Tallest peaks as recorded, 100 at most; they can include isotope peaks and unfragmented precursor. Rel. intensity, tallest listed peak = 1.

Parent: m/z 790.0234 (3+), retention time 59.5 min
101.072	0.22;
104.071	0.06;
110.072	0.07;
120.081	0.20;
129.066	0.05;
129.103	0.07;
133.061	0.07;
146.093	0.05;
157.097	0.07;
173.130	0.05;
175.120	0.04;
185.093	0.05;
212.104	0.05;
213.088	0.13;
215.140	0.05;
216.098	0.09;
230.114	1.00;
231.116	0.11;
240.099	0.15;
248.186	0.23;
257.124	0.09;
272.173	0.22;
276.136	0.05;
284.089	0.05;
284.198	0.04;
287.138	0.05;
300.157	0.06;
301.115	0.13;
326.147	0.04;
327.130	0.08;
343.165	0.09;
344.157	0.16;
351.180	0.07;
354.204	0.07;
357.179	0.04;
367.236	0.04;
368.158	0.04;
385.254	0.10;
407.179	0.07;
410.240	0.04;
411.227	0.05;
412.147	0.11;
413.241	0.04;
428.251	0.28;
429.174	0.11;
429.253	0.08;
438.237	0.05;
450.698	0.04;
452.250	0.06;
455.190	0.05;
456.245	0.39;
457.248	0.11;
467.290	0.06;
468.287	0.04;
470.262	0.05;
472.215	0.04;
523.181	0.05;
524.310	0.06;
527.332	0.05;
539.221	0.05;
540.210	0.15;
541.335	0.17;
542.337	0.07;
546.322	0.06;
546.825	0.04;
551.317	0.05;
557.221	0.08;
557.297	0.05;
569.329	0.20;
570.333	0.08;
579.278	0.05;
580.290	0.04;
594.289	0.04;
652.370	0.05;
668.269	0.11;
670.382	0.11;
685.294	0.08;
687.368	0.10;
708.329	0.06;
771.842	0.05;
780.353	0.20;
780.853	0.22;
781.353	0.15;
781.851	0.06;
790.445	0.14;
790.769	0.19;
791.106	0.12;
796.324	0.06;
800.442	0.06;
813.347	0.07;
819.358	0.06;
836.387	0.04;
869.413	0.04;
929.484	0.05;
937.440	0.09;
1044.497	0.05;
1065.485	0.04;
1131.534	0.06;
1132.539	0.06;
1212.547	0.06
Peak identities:
133.061	y1
230.114	y2
344.157	y3
580.290	y5
937.440	y8
301.115	b3
429.174	b4
685.294	b6
813.347	b7
212.104	y2-H2O
213.088	y2-NH3
326.147	y3-H2O
327.130	y3-NH3
284.089	b3-NH3
412.147	b4-NH3
539.221	b5-H2O
540.210	b5-NH3
668.269	b6-NH3
796.324	b7-NH3
101.072	a1
351.180	int HVN
472.215	int QQQS
110.072	Imm-H
120.081	Imm-F
231.116	y2 iso1
Possible identities:
- QGDQQQQSQQFQEDLHVNPN, probability 99%
Mods: none; Share of listed intensity explained: 34%; Cleavages seen: 9 of 19; From protein: RAF-like serine/threonine-protein kinase PRAF (PRAF, A0A2R6XIK6); Organism: Marchantia polymorpha; Neutral mass: 2367.048 Da; Order not fixed by the main ion series: Q1-D3, S8-Q12, E13-L15, H16-V17

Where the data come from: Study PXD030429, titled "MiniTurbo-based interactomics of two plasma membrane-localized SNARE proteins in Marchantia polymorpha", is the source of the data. Organism of origin: Marchantia polymorpha. Streptavidin or Myc-Trap pulldown, on-bead trypsin digestion, stage-tip desalting; nanoLC C18 (EASY-nLC) coupled to Q Exactive (Plus), DDA Top10/Top15 HCD. The protease used was trypsin. Recorded with HCD fragmentation (instrument: Q Exactive).